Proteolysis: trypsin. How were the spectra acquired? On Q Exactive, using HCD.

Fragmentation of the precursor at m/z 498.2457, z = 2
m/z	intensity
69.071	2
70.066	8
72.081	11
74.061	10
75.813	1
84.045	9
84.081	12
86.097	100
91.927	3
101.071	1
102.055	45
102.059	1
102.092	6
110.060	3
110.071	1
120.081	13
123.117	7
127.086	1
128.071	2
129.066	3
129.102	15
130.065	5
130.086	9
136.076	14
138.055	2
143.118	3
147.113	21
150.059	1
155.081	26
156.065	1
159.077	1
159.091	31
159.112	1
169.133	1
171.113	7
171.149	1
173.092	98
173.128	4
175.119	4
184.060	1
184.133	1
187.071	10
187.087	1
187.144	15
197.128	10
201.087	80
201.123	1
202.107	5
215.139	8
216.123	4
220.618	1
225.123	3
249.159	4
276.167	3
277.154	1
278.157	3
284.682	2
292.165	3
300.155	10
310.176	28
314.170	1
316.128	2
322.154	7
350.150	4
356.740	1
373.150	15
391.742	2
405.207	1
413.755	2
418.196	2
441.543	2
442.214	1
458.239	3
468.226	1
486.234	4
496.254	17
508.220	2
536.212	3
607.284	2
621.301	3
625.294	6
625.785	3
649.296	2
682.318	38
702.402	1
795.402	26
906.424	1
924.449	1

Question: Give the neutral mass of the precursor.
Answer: 994.477 Da. Working: subtract the proton mass 1.00728 from the m/z, then multiply by 2.

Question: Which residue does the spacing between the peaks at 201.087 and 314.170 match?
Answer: For a gap of 113.083, the match is leucine or isoleucine (L/I), with residue mass 113.084.

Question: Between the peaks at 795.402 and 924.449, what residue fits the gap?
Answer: Taking the difference yields 129.047, in agreement with glutamate (E), residue mass 129.043.

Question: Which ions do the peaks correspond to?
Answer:
84.045: imm. E-H2O
84.081: imm. K-NH3
86.097: imm. L/I
102.055: imm. E
129.102: y1-H2O
130.086: y1-NH3
136.076: imm. Y
143.118: internal IG-CO
147.113: y1
159.077: internal GE-CO
159.091: imm. W
171.113: internal IG
173.092: a2
187.071: internal GE
201.087: b2
292.165: y2-H2O
300.155: internal EIG
310.176: y2
314.170: b3
316.128: internal EW
322.154: internal WY-CO
350.150: internal WY
373.150: internal GEW
486.234: internal IGEW
496.254: y3
536.212: internal GEWY
607.284: y4-H2O
625.294: y4
682.318: y5
795.402: y6
924.449: y7

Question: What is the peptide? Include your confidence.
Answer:
#1 AEIGEWYK | 0.99

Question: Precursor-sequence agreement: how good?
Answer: The expected m/z is 498.2453, making the error +0.9 ppm.

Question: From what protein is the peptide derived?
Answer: Glucose-1-phosphate adenylyltransferase (glgC, A3DK82, Acetivibrio thermocellus), residues 94 to 101.

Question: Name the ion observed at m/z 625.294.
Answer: m/z 625.294 corresponds to y4, i.e. the last 4 residues (EWYK), charge 1+.